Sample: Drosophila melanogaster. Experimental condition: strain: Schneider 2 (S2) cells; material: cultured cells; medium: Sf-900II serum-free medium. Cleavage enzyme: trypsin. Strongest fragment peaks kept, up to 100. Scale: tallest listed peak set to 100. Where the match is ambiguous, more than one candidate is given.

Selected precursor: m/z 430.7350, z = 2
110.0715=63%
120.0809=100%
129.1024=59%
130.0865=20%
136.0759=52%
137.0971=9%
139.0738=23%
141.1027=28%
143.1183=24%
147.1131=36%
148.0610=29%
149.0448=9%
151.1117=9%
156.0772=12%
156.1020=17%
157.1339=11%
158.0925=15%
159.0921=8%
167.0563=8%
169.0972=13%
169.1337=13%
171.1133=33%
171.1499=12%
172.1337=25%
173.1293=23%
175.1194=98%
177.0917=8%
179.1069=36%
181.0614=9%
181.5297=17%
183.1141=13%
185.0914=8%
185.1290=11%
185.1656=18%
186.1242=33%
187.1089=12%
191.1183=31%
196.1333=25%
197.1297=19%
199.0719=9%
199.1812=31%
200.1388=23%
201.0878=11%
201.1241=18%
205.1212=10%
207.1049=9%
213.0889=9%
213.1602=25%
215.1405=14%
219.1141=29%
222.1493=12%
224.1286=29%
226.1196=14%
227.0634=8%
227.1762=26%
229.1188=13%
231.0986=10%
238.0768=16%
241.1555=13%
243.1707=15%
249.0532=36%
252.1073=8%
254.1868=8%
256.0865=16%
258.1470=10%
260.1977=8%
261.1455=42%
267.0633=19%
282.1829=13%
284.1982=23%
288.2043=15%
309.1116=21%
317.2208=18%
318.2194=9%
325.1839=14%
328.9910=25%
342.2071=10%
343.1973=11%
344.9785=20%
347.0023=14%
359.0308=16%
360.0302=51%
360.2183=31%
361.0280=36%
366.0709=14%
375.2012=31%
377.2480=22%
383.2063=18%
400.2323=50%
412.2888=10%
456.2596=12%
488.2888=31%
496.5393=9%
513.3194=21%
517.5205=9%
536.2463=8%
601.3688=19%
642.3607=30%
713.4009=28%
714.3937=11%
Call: FAEIPQR
P(correct): 95%
Lower-ranked matches: none close
Modifications: none
Bonds covered: 5 of 6
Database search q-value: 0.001
Species: Drosophila melanogaster
Residues the ladder does not order: P5-Q6
Fragment matches:
mz,ion
120.0809,imm(F)
158.0925,y1-NH3+
175.1194,y1+
191.1183,a2+
219.1141,b2+
383.2063,y3-NH3+
400.2323,y3+
513.3194,y4+
642.3607,y5+
713.4009,y6+